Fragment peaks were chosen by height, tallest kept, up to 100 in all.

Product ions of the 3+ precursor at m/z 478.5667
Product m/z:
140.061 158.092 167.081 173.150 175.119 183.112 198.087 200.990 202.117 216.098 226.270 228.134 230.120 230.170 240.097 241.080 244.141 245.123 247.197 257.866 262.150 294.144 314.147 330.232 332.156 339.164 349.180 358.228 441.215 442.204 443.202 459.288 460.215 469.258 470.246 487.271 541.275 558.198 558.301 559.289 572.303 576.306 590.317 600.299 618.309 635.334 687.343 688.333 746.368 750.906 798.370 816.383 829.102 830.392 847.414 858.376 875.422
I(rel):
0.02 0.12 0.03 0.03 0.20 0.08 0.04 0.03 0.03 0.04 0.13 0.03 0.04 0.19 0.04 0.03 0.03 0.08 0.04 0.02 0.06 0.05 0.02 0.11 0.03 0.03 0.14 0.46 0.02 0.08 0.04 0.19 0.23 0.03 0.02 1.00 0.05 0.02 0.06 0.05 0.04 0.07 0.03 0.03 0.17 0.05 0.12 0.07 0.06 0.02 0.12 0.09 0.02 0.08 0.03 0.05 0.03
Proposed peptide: [TMT6plex]-QEMQEVQ[Ammonia-loss]SSR
Reliability: moderate
What each peak is:
b2: 487.27
b1: 358.23
y4: 460.22
y1: 175.12
whole tag: 230.17
b3: 618.31
y3: 349.18
y7-18: 798.37
y1-17: 158.09
a1: 330.23
y7: 816.38
y4-18: 442.20
y2-17: 245.12
y6: 688.33
y2: 262.15
b4: 746.37
y5-18: 541.28
b5-17: 858.38
y5: 559.29
y3-17: 332.16
a3: 590.32
b5: 875.42
b3-18: 600.30
a5: 847.41
y2-18: 244.14
b2-18: 469.26
b2-17: 470.25

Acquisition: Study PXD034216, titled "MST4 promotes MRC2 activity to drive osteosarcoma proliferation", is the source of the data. The biological source of the sample is Homo sapiens. Conditions of this sample: strain: SaOS-2; material: osteosarcoma cells; tmt mix: MST4 overexpression and empty vector control, three replicates each. Protease: trypsin. Acquisition details: instrument Orbitrap Fusion, fragmentation HCD.